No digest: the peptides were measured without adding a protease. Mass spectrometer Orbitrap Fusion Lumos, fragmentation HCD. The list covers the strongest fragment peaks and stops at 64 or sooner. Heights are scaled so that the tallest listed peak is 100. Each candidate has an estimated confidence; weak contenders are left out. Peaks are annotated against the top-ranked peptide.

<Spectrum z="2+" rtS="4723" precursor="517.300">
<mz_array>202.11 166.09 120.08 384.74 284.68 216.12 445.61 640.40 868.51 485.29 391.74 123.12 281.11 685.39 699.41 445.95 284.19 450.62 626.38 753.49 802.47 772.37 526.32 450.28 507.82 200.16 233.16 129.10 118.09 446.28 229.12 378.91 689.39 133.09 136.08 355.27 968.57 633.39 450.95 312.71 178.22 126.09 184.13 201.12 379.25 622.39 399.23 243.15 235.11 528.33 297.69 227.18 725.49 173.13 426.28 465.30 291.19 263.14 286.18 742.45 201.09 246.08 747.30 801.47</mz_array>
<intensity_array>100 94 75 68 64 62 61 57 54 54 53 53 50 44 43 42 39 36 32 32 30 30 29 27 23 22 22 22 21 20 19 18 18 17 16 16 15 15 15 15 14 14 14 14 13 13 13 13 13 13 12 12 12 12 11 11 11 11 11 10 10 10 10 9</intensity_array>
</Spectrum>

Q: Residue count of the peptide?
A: 9 amino acid residues.

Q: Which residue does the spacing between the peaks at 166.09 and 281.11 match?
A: The observed gap, 115.02, agrees with the residue mass of aspartate (D), 115.03.

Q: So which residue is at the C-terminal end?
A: F (phenylalanine).

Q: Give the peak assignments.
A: y1+ = 166.09, y2+ = 281.11, b3+ = 355.27, b6+ = 640.40, b7+ = 753.49, b8+ = 868.51, b6-H2O+ = 622.39, a7+ = 725.49, int IEGV = 399.23, immonium F = 120.08

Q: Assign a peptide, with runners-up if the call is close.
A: KLIEGVLDF (confident, 99%)

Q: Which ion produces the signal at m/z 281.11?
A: mz=281.11; ion=y2+; description=the last 2 residues (DF), charge 1+